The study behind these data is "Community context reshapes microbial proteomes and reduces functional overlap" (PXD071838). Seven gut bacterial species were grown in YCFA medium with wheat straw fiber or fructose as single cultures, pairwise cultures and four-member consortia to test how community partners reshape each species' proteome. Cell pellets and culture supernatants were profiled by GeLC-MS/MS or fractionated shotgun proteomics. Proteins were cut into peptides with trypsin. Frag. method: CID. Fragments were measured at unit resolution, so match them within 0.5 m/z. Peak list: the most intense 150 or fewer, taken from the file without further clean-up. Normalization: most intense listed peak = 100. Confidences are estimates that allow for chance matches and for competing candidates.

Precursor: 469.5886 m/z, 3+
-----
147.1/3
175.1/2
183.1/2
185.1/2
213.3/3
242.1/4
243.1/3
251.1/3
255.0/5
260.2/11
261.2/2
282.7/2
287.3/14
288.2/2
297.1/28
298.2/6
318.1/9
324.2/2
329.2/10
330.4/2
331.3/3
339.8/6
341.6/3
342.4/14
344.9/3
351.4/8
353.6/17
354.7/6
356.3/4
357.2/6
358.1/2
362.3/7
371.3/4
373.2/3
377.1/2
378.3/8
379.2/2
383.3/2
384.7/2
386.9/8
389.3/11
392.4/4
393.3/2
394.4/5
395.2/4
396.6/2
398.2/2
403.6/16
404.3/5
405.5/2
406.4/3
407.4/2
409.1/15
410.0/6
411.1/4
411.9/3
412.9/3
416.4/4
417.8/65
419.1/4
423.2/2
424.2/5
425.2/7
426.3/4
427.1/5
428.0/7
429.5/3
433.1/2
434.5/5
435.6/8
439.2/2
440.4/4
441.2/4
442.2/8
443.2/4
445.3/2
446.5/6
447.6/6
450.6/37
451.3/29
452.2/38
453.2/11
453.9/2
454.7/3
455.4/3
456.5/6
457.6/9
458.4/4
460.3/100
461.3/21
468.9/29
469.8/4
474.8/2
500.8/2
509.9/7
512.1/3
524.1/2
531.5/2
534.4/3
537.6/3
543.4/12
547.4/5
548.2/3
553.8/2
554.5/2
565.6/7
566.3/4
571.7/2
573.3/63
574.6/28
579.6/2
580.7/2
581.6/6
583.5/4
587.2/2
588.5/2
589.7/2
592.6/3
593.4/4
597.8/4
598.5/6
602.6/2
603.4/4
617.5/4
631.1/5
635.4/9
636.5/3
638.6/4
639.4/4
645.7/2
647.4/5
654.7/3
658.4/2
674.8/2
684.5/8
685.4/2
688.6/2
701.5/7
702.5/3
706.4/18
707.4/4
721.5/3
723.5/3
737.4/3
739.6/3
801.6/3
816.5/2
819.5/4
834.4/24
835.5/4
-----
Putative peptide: IKDYDAQIAELK - 0.99
PTMs: none
Chemical formula: C63H103N15O21
Matched intensity: 38%
Backbone bonds with an ion: 7 of 11
Protein match: Oligopeptide transport system ATP-binding protein (SAMN02745229_00300, A0A1M5QFY1)
Residues: 176-187
Observed mass: 1405.744 Da
Identified fragments:
ion	m/z
y1	147.1
y2	260.2
y3	389.3
y4	460.3
y5	573.3
y5++	287.3
y6	701.5
b5	635.4
b6	706.4
b6++	353.6
b7	834.4
b7++	417.8
y6-NH3	684.5
y6-H2O++	342.4
a3	329.2
y4 iso1	461.3
b5 iso1	636.5
y6-NH3 iso1	685.4
y6 iso1	702.5
b6 iso1	707.4
b7 iso1	835.5